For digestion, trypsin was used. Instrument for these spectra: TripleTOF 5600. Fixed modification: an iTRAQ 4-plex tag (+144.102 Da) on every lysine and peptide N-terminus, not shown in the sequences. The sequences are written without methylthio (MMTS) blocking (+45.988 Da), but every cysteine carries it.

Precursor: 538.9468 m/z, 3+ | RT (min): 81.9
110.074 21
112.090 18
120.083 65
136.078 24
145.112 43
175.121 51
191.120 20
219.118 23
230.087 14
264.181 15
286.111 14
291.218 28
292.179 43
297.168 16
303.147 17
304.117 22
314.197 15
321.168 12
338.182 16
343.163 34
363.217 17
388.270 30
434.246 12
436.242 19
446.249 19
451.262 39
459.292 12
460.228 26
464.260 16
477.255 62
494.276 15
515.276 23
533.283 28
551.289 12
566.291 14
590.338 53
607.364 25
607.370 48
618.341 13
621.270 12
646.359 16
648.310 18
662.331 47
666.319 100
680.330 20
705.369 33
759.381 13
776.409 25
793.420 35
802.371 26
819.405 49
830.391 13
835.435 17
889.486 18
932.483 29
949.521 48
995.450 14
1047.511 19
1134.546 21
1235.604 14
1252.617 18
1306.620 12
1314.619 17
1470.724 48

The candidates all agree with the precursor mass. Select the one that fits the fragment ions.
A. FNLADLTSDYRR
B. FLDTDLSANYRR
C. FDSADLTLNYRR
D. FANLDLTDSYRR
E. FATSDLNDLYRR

The answer is E.

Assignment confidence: 99%
Peak labels: [(120.083, "immonium F"), (136.078, "immonium Y"), (175.121, "y1"), (264.181, "a1"), (292.179, "b1"), (314.197, "y2-NH3"), (343.163, "int(DLN)"), (363.217, "b2"), (446.249, "b3-H2O"), (464.260, "b3"), (477.255, "y3-NH3"), (494.276, "y3"), (533.283, "p-NH3(3+)"), (551.289, "b4"), (590.338, "y4-NH3"), (607.370, "y4"), (648.310, "b5-H2O"), (662.331, "y11(2+)"), (666.319, "b5"), (705.369, "y5-NH3"), (819.405, "y6-NH3"), (932.483, "y7-NH3"), (949.521, "y7"), (1047.511, "y8-NH3"), (1134.546, "y9-NH3"), (1235.604, "y10-NH3"), (1252.617, "y10"), (1306.620, "y11-NH3")]